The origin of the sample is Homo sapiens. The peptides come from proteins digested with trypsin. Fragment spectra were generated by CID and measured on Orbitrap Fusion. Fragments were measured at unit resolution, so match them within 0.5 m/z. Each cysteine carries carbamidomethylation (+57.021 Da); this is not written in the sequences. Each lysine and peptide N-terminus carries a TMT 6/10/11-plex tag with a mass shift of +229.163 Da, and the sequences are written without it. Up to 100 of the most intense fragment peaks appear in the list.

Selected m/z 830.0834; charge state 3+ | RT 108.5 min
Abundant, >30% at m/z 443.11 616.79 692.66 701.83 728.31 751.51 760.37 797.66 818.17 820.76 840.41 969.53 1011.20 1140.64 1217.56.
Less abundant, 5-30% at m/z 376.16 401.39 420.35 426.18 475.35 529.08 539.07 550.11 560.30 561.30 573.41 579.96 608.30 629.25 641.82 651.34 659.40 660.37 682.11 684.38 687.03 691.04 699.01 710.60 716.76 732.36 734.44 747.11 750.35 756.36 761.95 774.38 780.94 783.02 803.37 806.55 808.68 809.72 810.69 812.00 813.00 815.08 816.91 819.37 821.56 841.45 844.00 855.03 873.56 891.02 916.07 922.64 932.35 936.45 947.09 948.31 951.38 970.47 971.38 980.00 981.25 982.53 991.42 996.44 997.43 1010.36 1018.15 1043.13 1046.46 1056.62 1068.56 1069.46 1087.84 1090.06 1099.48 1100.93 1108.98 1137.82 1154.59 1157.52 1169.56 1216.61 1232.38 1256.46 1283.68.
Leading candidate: HETDMFNQSTVEPVDQLLR (confidence 99%)
Chemical formula: C104[13C]4H171N28[15N]O36S
Monoisotopic mass: 2487.2267 Da
Precursor error: +0.7 ppm
Intensity explained: 24%
Cleavages seen: 10 of 18
Organism: Homo sapiens
Precursor neutral mass: 2487.228 Da
Order not fixed by the main ion series: H1-N7, V14-Q16
Peaks accounted for:
- y3, 401.39
- b8^2, 616.79
- b9^2, 660.37
- y12^2, 692.66
- b10-18^2, 701.83
- b11-18^2, 751.51
- b11^2, 760.37
- y7, 840.41
- y7 M+1, 841.45
- b13^2, 873.56
- y8, 969.53
- y8 M+1, 970.47
- y9, 1068.56
- y9 M+1, 1069.46
- b17^2, 1100.93
- b18^2, 1157.52
- y10, 1169.56